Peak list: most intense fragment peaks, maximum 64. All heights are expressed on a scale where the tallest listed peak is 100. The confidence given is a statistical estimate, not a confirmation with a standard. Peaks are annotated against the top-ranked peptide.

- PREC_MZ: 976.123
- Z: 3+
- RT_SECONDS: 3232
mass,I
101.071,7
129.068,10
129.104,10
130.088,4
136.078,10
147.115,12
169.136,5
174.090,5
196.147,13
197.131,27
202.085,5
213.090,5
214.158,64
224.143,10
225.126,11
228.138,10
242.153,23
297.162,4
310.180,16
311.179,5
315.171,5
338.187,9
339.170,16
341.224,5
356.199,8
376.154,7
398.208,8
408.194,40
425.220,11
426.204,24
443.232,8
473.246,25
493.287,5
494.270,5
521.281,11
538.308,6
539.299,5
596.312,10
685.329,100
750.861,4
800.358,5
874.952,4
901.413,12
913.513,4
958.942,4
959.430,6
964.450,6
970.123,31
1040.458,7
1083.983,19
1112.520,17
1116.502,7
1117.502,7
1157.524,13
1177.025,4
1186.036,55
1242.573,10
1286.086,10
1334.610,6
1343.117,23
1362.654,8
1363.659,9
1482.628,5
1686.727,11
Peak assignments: a1 = 101.07 | y1-H2O = 129.10 | y1-NH3 = 130.09 | imm(Y) = 136.08 | y1 = 147.12 | internal-NS-CO = 174.09 | internal-NS = 202.09 | internal-DP = 213.09 | a2 = 214.16 | b2-H2O = 224.14 | b2-NH3 = 225.13 | internal-IN = 228.14 | b2 = 242.15 | internal-INS-H2O = 297.16 | y2 = 310.18 | internal-INS = 315.17 | b3-H2O = 338.19 | b3-NH3 = 339.17 | b3 = 356.20 | internal-PDY = 376.15 | b4-H2O = 425.22 | b4-NH3 = 426.20 | b4 = 443.23 | y3 = 473.25 | b5-H2O = 538.31 | b6-NH3 = 596.31 | y5 = 685.33 | y12^2+ = 750.86 | y6 = 800.36 | y14^2+ = 901.41 | y15^2+ = 958.94 | prec-H2O^3+ = 970.12 | y16^2+ = 1040.46 | y17^2+ = 1083.98 | b19-H2O^2+ = 1112.52 | y9 = 1116.50 | y9 isotope = 1117.50 | y18^2+ = 1157.52 | y19-H2O^2+ = 1177.03 | y19^2+ = 1186.04 | y20^2+ = 1242.57 | y21^2+ = 1286.09 | y22-NH3^2+ = 1334.61 | y22^2+ = 1343.12
Candidate sequences:
#1 QINSLGFSYDWDREVNTTDPDYYK [confident, 99%]
Modifications: none
Intensity explained: 77%
From protein: Leucine--tRNA ligase (leuS, A0A2X0SDT2)
Location: 110-133
Organism: Brochothrix thermosphacta
Neutral mass: 2925.347 Da
Residues whose order the peaks leave open: Q1-I2, W11-D12, R13-V15, N16-T18, P20-D21

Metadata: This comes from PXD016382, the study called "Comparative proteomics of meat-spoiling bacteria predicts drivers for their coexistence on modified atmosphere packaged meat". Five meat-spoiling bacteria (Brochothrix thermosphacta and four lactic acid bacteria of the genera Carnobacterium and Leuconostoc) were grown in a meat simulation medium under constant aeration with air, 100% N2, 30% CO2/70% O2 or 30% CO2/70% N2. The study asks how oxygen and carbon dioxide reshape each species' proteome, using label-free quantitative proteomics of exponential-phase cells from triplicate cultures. Experimental condition: material: bacterial cells; medium: meat simulation medium; time: exponential growth phase. Digestion: trypsin. Which instrument and fragmentation? Q Exactive HF-X and HCD.